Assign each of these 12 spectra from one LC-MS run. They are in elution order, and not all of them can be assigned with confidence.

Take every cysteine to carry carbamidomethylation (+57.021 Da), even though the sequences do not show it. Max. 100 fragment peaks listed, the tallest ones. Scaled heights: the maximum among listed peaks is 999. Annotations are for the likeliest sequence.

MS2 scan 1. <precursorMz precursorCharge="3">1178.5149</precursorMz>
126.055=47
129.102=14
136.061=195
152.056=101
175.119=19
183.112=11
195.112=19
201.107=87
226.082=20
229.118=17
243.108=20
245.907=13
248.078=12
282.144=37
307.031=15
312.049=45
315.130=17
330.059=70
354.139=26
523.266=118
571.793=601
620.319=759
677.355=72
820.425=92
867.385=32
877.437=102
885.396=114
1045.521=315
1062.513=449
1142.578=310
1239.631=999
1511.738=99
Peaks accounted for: y_1 175.119, y_6 677.355, y_8 877.437, y_10 1045.521, y_10^2 523.266, y_11 1142.578, y_11^2 571.793, y_12 1239.631, y_12^2 620.319, y_15 1511.738, y_16^2 820.425, y_20^2 1062.513, b_2 229.118, b_3-H2O 282.144, internal-PP 195.112, internal-NQ 243.108, internal-AEN 315.130
Best candidate: EVAENQQNQS(+79.97)SDPEEEKGSQPPPAAESQSSLR
Confidence in the match: 50%
Other possibilities: EVAENQQNQSS(+79.97)DPEEEKGSQPPPAAESQSSLR (40%)
Source protein: Band 4.1-like protein 2 (EPB41L2, O43491)

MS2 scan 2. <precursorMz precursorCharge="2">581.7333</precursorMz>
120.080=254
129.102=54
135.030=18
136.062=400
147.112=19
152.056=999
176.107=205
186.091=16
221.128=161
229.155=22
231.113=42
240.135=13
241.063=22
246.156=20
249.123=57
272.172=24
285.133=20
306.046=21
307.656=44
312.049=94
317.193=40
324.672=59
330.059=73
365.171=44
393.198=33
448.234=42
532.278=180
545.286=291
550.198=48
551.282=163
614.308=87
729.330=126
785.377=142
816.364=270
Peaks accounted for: y_2 246.156, y_3 317.193, y_4 448.234, y_5 545.286, b_2 249.123, y_6-H3PO4 614.308, y_6-H3PO4^2 307.656, y_7-H3PO4 729.330, y_7-H3PO4^2 365.171, y_8-H3PO4 816.364, b_2-H2O 231.113, a_2 221.128, immonium F 120.080
Best candidate: FTSDS(+79.97)PMAAR
Confidence in the match: 99%
Other possibilities: none in contention
Chemical formula: C45H72N13O19PS; Source protein: Smoothelin (SMTN, P53814)

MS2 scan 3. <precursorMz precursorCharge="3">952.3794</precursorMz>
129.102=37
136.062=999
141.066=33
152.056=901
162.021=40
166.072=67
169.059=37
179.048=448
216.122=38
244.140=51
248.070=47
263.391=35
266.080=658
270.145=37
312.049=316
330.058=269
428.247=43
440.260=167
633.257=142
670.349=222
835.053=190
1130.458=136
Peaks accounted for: no assignments
Best candidate: not identified

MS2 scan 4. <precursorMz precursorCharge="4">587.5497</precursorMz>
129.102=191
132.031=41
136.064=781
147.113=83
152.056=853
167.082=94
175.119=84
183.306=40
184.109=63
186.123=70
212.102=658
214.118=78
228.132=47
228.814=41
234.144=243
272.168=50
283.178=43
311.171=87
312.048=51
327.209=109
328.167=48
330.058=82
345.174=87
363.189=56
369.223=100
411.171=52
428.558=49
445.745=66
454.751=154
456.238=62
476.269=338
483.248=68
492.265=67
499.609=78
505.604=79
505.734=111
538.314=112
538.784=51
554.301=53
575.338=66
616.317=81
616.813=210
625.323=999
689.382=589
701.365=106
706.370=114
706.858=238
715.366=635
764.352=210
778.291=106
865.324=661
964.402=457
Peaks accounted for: y_1 147.113, y_2 234.144, y_3 363.189, y_4 476.269, y_5 575.338, y_6 689.382, b_3 327.209, b_5 538.314, y_1-H2O 129.102, y_3-H2O 345.174, b_9-NH3^2 483.248, b_12-H3PO4^2 625.323, b_14-H2O^2 764.352
Best candidate: GRLPNNSSRPST(+79.97)PTINVLESK
Confidence in the match: 30%
Other possibilities: GRLPNNSS(+79.97)RPSTPTINVLESK (20%); GRLPNNS(+79.97)SRPSTPTINVLESK (20%); GRLPNNSSRPS(+79.97)TPTINVLESK (20%)
Source protein: Histone-lysine N-methyltransferase EZH2 (EZH2, Q15910)

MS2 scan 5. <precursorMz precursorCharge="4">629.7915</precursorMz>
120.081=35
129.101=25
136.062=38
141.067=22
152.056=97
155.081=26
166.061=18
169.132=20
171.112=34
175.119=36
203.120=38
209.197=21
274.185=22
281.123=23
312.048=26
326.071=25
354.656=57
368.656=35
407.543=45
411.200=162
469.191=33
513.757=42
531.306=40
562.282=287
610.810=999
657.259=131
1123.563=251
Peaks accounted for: y_1 175.119, y_2 274.185, y_4 531.306, y_9^2 513.757, y_10 1123.563, y_10^2 562.282, y_11^2 610.810, y_11^3 407.543, b_6-H3PO4 657.259, internal-AV 171.112, immonium F 120.081
Best candidate: FHDTSS(+79.97)PLMVTPPSAEAHWAVR
Confidence in the match: 60%
Other possibilities: FHDTS(+79.97)SPLMVTPPSAEAHWAVR (15%); FHDTSSPLMVT(+79.97)PPSAEAHWAVR (5%); FHDT(+79.97)SSPLMVTPPSAEAHWAVR (5%)
Source protein: Epidermal growth factor receptor substrate 15-like 1 (EPS15L1, Q9UBC2)

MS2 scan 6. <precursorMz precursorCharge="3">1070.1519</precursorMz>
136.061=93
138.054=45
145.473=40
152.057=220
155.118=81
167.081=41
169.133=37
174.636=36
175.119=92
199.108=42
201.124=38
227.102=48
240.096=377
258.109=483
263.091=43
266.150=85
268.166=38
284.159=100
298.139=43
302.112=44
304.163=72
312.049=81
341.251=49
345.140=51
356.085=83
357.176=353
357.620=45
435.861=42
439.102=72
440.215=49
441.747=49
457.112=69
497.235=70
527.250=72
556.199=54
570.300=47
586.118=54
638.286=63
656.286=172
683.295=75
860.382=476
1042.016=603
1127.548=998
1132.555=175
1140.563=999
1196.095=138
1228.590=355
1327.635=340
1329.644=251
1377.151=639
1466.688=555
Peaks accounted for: y_1 175.119, y_2 304.163, y_7 860.382, y_10 1127.548, y_11 1228.590, y_12 1329.644, y_13 1466.688, y_19^2 1042.016, b_3 356.085, b_5 556.199, y_21-NH3^2 1132.555, b_3-H3PO4 258.109, b_4-H3PO4 357.176, internal-PT 199.108, internal-TV 201.124, internal-EP 227.102, internal-PSV-H2O 266.150, internal-PGL 268.166, internal-PSV 284.159, internal-TGGE 345.140
Best candidate: S(+79.97)STVTGGEEPTPSVAYVHTTPGLPSGWEER
Confidence in the match: 35%
Other possibilities: SS(+79.97)TVTGGEEPTPSVAYVHTTPGLPSGWEER (30%); SST(+79.97)VTGGEEPTPSVAYVHTTPGLPSGWEER (20%)
Source protein: E3 ubiquitin-protein ligase NEDD4-like (NEDD4L, Q96PU5)

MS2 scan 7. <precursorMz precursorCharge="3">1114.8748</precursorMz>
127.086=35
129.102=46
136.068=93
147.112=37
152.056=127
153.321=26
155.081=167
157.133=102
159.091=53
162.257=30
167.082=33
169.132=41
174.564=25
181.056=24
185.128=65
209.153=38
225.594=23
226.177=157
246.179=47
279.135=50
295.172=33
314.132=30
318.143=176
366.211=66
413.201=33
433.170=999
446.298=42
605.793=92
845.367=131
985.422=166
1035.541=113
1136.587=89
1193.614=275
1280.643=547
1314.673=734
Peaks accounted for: y_1 147.112, y_2 246.179, y_4 446.298, y_9 1035.541, y_10 1136.587, y_11 1193.614, y_12 1280.643, b_2 185.128, y_1-H2O 129.102, y_26-H3PO4^2 1314.673, a_2 157.133, internal-PG-CO 127.086, internal-PG 155.081, internal-PDT 314.132, internal-PGY 318.143, internal-PDTV 413.201, internal-PGYD 433.170, immonium W 159.091
Best candidate: LAPGYDPDTVAS(+79.97)PKPVSSTVSGTTQSWSSLVK
Confidence in the match: 45%
Other possibilities: LAPGYDPDTVASPKPVSS(+79.97)TVSGTTQSWSSLVK (20%); LAPGYDPDTVASPKPVS(+79.97)STVSGTTQSWSSLVK (20%)

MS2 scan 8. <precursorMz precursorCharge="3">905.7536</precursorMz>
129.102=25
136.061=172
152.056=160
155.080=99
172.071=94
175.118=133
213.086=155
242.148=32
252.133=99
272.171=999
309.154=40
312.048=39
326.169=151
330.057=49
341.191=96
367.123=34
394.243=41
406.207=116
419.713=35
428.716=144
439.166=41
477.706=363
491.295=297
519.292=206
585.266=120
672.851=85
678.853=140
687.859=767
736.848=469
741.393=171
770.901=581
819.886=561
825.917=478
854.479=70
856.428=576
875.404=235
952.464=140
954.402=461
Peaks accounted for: y_1 175.118, y_2 272.171, y_3 439.166, y_8 954.402, y_8^2 477.706, y_14^2 736.848, y_3-H3PO4 341.191, y_8-H3PO4 856.428, y_8-H3PO4^2 428.716, y_14-H3PO4^2 687.859, b_2-H2O 213.086, b_3-H2O 326.169, internal-GP 155.080, internal-IQ 242.148, internal-PPG 252.133, internal-PGPG 309.154, internal-PPGPG 406.207, internal-PPGPGI 519.292
Best candidate: ETIQGTGSWGPEPPGPGIPPAYSS(+79.97)PR
Confidence in the match: 60%
Other possibilities: none in contention

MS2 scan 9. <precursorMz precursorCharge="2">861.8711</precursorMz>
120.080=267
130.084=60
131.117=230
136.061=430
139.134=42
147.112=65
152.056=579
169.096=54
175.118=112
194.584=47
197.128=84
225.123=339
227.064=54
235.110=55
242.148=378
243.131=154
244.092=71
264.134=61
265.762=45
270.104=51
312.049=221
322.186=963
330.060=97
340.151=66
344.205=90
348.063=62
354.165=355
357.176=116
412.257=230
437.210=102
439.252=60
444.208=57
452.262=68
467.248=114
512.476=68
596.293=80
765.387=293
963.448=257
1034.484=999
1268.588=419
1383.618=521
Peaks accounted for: y_1 175.118, y_2 322.186, y_3 437.210, y_6 765.387, b_2 242.148, b_3 357.176, b_4 444.208, y_8-H3PO4 963.448, y_9-H3PO4 1034.484, y_11-H3PO4 1268.588, y_12-H3PO4 1383.618, b_2-NH3 225.123, b_3-NH3 340.151, internal-QD 244.092, immonium F 120.080
Best candidate: LQDSFAS(+79.97)ETNLDFR
Confidence in the match: 99%
Other possibilities: none in contention
Chemical formula: C71H108N19O29P; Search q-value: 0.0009; Source protein: Nuclear pore complex protein Nup205 (NUP205, Q92621)

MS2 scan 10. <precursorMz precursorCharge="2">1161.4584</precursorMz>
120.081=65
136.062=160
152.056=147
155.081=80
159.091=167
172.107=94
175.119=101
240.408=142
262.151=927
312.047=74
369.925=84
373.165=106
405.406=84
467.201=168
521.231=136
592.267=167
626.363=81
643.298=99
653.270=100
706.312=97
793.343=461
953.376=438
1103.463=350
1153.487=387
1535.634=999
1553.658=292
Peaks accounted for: y_1 175.119, y_2 262.151, y_5 521.231, y_6 592.267, y_7 706.312, y_8 793.343, y_9 953.376, y_11 1153.487, b_2 155.081, y_15-H3PO4 1553.658, b_5-H2O 467.201, internal-WW 373.165, immonium W 159.091
Best candidate: GPGSWWTS(+79.97)TESLCSNASGDSR
Confidence in the match: 55%
Other possibilities: GPGSWWT(+79.97)STESLCSNASGDSR (25%); GPGSWWTST(+79.97)ESLCSNASGDSR (15%)
Source protein: KN motif and ankyrin repeat domain-containing protein 2 (KANK2, Q63ZY3)

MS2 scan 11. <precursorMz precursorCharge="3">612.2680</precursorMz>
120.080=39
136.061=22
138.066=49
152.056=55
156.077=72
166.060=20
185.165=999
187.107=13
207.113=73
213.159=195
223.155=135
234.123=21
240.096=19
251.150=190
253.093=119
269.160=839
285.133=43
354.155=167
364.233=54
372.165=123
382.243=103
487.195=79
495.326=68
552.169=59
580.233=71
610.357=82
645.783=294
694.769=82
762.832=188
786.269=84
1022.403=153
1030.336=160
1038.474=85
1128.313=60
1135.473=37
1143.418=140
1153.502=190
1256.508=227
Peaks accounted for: y_2 269.160, y_3 382.243, y_4 495.326, y_5 610.357, y_11^2 694.769, b_2 213.159, y_2-H2O 251.150, y_3-H2O 364.233, y_9-H3PO4 1038.474, y_10-H3PO4 1153.502, y_11-H3PO4^2 645.783, y_13-H3PO4^2 762.832, a_2 185.165, internal-VS 187.107, internal-HD 253.093, internal-FH 285.133, internal-SFH-H2O 354.155, internal-SFH 372.165, internal-SFHD 487.195, immonium F 120.080
Best candidate: LVSFHDDS(+79.97)DEDLLHI
Confidence in the match: 99%
Other possibilities: none in contention
Chemical formula: C77H116N19O31P; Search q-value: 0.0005; Source protein: Cation-independent mannose-6-phosphate receptor (IGF2R, P11717)

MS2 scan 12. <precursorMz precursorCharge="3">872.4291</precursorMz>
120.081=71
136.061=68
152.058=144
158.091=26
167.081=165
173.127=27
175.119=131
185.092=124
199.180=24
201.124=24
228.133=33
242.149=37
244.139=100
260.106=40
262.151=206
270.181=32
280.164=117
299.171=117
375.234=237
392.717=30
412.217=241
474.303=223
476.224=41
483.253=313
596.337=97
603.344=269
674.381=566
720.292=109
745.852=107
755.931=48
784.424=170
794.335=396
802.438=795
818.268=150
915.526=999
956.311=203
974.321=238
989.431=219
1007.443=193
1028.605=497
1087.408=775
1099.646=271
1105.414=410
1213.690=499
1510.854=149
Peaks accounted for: y_1 175.119, y_2 262.151, y_3 375.234, y_4 474.303, y_5 603.344, y_6 674.381, y_7 802.438, y_8 915.526, y_9 1028.605, y_10 1099.646, y_11 1213.690, y_14 1510.854, y_14^2 755.931, b_2 244.139, b_6 818.268, b_9 1105.414, b_14^2 794.335, y_1-NH3 158.091, y_7-H2O 784.424, y_7-H2O^2 392.717, b_4-H3PO4 476.224, b_6-H3PO4 720.292, b_8-H2O 974.321, b_9-H3PO4 1007.443, b_9-H2O 1087.408, internal-PS-H2O 167.081, internal-SL-CO 173.127, internal-PS 185.092, internal-SL 201.124, internal-IN 228.133, internal-LQ 242.149, internal-INA 299.171, internal-PSIN 412.217, internal-PSINA 483.253, internal-PSINAL 596.337
Best candidate: RSS(+79.97)YEDSSLPSINALLQAEVLSR
Confidence in the match: 75%
Other possibilities: RS(+79.97)SYEDSSLPSINALLQAEVLSR (25%)
Source protein: Hepatocyte nuclear factor 4-alpha (HNF4A, P41235)

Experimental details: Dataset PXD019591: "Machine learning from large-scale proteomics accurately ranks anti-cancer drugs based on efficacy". Material from Homo sapiens was analysed. The sample was digested using trypsin. What were the spectra measured on? Q Exactive Plus.